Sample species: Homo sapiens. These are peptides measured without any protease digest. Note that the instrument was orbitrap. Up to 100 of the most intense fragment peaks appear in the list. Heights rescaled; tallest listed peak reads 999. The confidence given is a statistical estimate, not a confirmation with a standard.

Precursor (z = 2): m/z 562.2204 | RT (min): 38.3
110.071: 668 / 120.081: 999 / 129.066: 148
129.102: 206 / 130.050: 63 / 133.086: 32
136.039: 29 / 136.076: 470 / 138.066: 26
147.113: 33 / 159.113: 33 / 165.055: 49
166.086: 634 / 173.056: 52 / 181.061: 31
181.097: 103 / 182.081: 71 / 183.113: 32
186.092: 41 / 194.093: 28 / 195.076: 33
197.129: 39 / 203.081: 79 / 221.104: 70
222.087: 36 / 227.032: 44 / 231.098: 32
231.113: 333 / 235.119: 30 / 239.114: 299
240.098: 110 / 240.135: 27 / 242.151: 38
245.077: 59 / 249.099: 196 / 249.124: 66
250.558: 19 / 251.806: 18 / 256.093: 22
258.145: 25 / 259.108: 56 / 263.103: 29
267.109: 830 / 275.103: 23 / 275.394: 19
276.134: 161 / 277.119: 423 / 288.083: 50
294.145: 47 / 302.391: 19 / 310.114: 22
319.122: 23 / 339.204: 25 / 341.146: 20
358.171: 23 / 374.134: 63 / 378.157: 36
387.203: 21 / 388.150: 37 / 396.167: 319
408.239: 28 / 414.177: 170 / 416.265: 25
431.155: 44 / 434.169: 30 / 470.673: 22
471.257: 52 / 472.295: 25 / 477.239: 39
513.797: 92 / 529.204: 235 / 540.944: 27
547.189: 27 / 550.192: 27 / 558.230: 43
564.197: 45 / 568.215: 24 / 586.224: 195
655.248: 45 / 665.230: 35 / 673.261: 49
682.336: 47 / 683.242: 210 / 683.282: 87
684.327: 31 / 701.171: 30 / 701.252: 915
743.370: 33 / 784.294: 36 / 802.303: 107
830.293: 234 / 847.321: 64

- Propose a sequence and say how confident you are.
  HEFDGDEQF (0.99)

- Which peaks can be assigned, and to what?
  110.071 → immonium H
120.081 → immonium F
166.086 → y1+
173.056 → int(DG)
239.114 → a2+
245.077 → int(DE)
249.099 → b2-H2O+
263.103 → int(FD)
267.109 → b2+
276.134 → y2-H2O+
277.119 → y2-NH3+
288.083 → int(DGD)
294.145 → y2+
396.167 → b3-H2O+
414.177 → b3+
470.673 → b8-H2O++
529.204 → b4+
558.230 → a5+
568.215 → b5-H2O+
586.224 → b5+
673.261 → a6+
683.242 → b6-H2O+
701.252 → b6+
802.303 → a7+
830.293 → b7+

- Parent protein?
  HLA class II histocompatibility antigen, DQ alpha 1 chain (HLA-DQA1, P01909), residues 50 to 58.

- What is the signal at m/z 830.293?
  The signal at m/z 830.293 is annotated b7+: the first 7 residues (HEFDGDE), charge 1+.